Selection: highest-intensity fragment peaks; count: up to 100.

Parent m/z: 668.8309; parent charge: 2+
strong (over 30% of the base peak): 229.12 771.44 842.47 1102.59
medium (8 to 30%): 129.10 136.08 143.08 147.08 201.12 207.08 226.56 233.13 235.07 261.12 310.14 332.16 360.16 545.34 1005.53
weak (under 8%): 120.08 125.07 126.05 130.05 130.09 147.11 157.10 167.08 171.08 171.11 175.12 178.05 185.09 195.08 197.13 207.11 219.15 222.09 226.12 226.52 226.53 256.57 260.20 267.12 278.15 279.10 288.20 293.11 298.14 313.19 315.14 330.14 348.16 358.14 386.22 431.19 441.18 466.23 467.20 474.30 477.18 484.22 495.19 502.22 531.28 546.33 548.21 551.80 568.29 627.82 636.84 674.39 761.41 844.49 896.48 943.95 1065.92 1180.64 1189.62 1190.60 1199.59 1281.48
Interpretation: M[Oxidation]SPYAPEASVIR
Confidence: 99%
PTMs: oxidation on M1; Elemental formula: C58H93N15O19S; Precursor error: -1.5 ppm; Matched intensity: 61%; Cleavages seen: 10 of 11; From protein: Lon protease (lon, H9UA14); Protein positions: 306-317; Precursor neutral mass: 1335.647 Da; Order not shown by the fragments: S9-V10
Fragment matches: y(1) 175.12, y(2) 288.20, y(4) 474.30, y(5) 545.34, y(6) 674.39, y(7) 771.44, y(7)^2+ 386.22, y(8) 842.47, y(9) 1005.53, y(10) 1102.59, y(10)^2+ 551.80, y(11) 1189.62, b(2) 235.07, b(4) 495.19, b(2)-64 171.08, b(4)-64 431.19, b(4)-18 477.18, b(5)-18 548.21, a(2) 207.08, a(4) 467.20, precursor-64^2+ 636.84, int. SP-28 157.10, int. SP-18 167.08, int. SP 185.09, int. PY-28 233.13, int. PY 261.12, int. APE 298.14, int. SPY-18 330.14, int. PYA 332.16, int. SPY 348.16, imm. Y 136.08

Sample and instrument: The sample was taken from Fervidobacterium pennivorans DSM 9078. Conditions of this sample: strain: DSM 9078; genome: CP003260. Proteins were cut into peptides with trypsin. Tandem mass spectra were obtained on Orbitrap Exploris 480.